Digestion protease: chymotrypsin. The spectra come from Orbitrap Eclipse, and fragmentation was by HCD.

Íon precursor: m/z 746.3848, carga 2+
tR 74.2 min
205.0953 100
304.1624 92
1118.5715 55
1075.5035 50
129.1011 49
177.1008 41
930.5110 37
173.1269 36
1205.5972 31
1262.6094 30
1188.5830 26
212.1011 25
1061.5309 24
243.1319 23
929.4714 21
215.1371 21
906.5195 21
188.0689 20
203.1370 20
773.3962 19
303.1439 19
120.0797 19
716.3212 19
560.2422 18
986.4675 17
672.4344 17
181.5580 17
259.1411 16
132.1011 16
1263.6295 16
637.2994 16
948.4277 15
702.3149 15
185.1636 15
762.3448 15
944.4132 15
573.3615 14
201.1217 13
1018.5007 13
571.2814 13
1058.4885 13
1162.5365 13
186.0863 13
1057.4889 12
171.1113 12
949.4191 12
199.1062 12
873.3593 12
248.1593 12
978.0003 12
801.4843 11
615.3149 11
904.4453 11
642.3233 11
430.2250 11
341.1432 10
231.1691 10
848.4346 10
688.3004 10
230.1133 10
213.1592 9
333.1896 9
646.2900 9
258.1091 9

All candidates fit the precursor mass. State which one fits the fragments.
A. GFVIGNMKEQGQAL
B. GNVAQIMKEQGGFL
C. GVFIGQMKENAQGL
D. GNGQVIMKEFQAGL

The answer is A.

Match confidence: very high, 99%
Peak assignments: 132.1011: y1, 203.1370: y2, 773.3962: y7, 904.4453: y8, 1018.5007: y9, 1075.5035: y10, 1188.5830: y11, 205.0953: b2, 304.1624: b3, 1057.4889: y10-18, 1058.4885: y10-17, 571.2814: b6-17, 702.3149: b7-17, 177.1008: a2, 120.0797: Imm-F